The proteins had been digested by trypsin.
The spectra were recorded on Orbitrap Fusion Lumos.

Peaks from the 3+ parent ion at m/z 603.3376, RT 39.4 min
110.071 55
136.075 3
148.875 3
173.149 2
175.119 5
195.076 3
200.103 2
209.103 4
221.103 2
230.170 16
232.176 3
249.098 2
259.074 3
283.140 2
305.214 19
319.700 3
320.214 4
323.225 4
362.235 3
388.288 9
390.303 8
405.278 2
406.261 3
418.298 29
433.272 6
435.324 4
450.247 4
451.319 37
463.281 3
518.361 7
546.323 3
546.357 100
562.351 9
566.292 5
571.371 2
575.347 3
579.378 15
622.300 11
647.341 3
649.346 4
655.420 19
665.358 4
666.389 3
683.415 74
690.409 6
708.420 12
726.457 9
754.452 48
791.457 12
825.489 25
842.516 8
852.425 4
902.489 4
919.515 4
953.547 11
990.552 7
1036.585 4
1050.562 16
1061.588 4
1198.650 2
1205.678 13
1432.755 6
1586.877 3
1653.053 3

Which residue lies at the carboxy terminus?
That is lysine (K).

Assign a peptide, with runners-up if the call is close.
[TMTpro]-LQHAAQM[Oxidation]EQK[TMTpro]
How sure: 99%

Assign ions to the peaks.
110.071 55 imm(H)
136.075 3 ?
148.875 3 ?
173.149 2 ?
175.119 5 ?
195.076 3 ?
200.103 2 int(AQ)
209.103 4 int(HA)
221.103 2 ?
230.170 16 ?
232.176 3 ?
249.098 2 ?
259.074 3 ?
283.140 2 ?
305.214 19 intact tag
319.700 3 ?
320.214 4 ?
323.225 4 ?
362.235 3 ?
388.288 9 ?
390.303 8 a1
405.278 2 ?
406.261 3 ?
418.298 29 b1
433.272 6 ?
435.324 4 ?
450.247 4 ?
451.319 37 y1
463.281 3 ?
518.361 7 a2
546.323 3 ?
546.357 100 b2
562.351 9 y2-NH3
566.292 5 ?
571.371 2 ?
575.347 3 ?
579.378 15 y2
622.300 11 ?
647.341 3 ?
649.346 4 ?
655.420 19 a3
665.358 4 ?
666.389 3 b3-NH3
683.415 74 b3
690.409 6 y3-H2O
708.420 12 y3
726.457 9 a4
754.452 48 b4
791.457 12 y4-CH4SO
825.489 25 b5
842.516 8 ?
852.425 4 ?
902.489 4 ?
919.515 4 y5-CH4SO
953.547 11 b6
990.552 7 y6-CH4SO
1036.585 4 b7-CH4SO
1050.562 16 ?
1061.588 4 y7-CH4SO
1198.650 2 y8-CH4SO
1205.678 13 ?
1432.755 6 ?
1586.877 3 ?
1653.053 3 ?

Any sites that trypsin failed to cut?
No.